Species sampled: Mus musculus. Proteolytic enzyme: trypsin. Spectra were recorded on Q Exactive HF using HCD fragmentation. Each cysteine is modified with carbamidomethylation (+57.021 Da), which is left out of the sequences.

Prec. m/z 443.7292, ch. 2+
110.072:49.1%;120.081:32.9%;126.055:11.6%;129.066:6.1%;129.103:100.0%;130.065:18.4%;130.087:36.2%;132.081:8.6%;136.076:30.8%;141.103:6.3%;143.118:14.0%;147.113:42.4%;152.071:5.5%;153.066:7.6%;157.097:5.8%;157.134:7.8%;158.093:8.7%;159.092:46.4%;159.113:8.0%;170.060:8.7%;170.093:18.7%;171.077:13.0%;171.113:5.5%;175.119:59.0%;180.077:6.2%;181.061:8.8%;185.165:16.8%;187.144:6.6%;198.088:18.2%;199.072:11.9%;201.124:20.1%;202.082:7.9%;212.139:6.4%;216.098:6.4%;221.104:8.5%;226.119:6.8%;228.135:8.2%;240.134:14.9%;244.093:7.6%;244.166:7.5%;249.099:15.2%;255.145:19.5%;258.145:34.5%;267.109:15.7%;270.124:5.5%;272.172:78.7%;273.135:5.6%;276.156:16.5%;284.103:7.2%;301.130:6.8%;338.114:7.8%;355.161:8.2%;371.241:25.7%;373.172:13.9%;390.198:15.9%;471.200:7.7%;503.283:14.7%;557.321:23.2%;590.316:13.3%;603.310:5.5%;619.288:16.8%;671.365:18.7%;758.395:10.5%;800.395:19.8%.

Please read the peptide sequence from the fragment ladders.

The 2+ precursor at m/z 443.7292 corresponds to a neutral mass of 885.444 Da.

Series: y; read from: C-terminus; start: water plus a proton (19.018):
y1 175.119: +156.101 = R
y2 272.172: +97.053 = P
y3 371.241: +99.069 = V
y4 557.321: +186.080 = W
y5 671.365: +114.044 = N
y6 758.395: +87.030 = S
The whole peptide (MH+) lies 128.06 above the last y ion, matching Q

The peptide that matches is QSNWVPR, with a calculated mass of 885.446 Da.

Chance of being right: 90%
Fragment annotation: 158.09 y1-17, 159.09 Imm-W, 175.12 y1, 198.09 b2-18, 199.07 b2-17, 216.10 b2, 255.15 y2-17, 272.17 y2, 371.24 y3, 557.32 y4, 671.37 y5, 758.40 y6